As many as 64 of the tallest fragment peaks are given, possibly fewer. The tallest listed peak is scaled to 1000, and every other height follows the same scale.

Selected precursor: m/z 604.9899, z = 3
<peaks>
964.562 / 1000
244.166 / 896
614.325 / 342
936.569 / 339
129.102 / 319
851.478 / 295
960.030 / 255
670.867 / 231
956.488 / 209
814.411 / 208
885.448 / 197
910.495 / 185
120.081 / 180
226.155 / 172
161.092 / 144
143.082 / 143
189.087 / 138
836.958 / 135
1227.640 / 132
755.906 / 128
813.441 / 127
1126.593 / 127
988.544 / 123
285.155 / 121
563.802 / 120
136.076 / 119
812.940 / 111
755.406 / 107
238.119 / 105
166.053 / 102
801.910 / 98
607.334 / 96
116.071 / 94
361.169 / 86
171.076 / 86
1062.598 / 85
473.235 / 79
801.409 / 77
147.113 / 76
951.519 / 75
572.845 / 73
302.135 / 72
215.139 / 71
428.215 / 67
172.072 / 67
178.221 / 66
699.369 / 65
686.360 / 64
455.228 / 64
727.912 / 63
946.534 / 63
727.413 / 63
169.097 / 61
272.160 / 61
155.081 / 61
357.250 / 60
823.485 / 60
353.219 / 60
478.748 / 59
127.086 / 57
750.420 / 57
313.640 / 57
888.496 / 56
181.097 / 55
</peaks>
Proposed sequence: STGNLITGLAAGAKTYKM[Oxidation], 0.99
Modified residues: oxidation on M18
Elemental formula: C78H133N21O26S
Precursor mass error: +1.5 ppm
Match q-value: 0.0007
Protein match: Carbamoyl-phosphate synthase [ammonia], mitochondrial (CPS1, P31327)
Organism: Homo sapiens
Neutral mass: 1811.948 Da
Order taken from the database: S1-T2, G3-N4, G8-L9, G12-A13, K14-K17
Peak assignments: 136.076 immonium Y; 161.092 a2; 166.053 y1; 171.076 b2-H2O; 189.087 b2; 272.160 int. ITG; 285.155 int. GNL; 455.228 b5-H2O; 473.235 b5; 478.748 y9²⁺; 563.802 y11²⁺; 614.325 y12²⁺; 670.867 y13²⁺; 686.360 y5; 727.413 y14²⁺; 727.912 y14²⁺+i; 812.940 y16²⁺; 813.441 y16²⁺+i; 814.411 y7; 885.448 y8; 910.495 b10-H2O; 956.488 y9; 1062.598 y11-CH4SO; 1126.593 y11; 1227.640 y12

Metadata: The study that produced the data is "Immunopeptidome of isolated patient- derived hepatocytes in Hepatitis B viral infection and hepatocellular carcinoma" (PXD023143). The sample derives from Homo sapiens. Recorded for this sample: extract: HLA-I bound peptides (immunoprecipitation). The peptides went into the measurement without being digested by a protease. Fragmentation: HCD; instrument: Orbitrap Fusion Lumos.